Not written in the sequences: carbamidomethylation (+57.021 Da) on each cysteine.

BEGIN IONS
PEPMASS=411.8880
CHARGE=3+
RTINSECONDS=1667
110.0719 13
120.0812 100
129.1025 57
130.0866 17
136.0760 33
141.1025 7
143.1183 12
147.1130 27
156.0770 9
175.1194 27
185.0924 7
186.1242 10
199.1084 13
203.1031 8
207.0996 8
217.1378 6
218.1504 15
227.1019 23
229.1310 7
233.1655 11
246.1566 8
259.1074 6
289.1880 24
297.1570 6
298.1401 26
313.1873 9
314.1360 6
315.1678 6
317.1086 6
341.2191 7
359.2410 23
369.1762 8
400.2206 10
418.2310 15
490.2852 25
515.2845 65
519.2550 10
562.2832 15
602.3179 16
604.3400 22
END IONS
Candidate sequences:
- GKEFGISPEAAK - 99%
Modifications: none
Error: +1.7 ppm
Backbone bonds with an ion: 9 of 11
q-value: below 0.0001
From protein: Phospho-N-acetylmuramoyl-pentapeptide-transferase (HMPREF9195_01673, A0AA87NLH9)
Location: 53-64
Fragment matches:
| m/z | ion |
|---|---|
| 120.0812 | F immonium |
| 129.1025 | y1-H2O |
| 130.0866 | y1-NH3 |
| 147.1130 | y1 |
| 185.0924 | SP internal |
| 186.1242 | b2 |
| 199.1084 | PE-CO internal |
| 218.1504 | y2 |
| 227.1019 | PE internal |
| 289.1880 | y3 |
| 297.1570 | b3-H2O |
| 298.1401 | b3-NH3 |
| 314.1360 | SPE internal |
| 315.1678 | b3 |
| 369.1762 | PEAA internal |
| 400.2206 | y4-H2O |
| 418.2310 | y4 |
| 515.2845 | y5 |
| 519.2550 | b5 |
| 602.3179 | y6 |

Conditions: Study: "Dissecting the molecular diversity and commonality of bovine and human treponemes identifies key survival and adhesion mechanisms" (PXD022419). Sample conditions: material: cell pellet. Digestion enzyme: trypsin. The mass spectrometer used for acquisition was Q Exactive.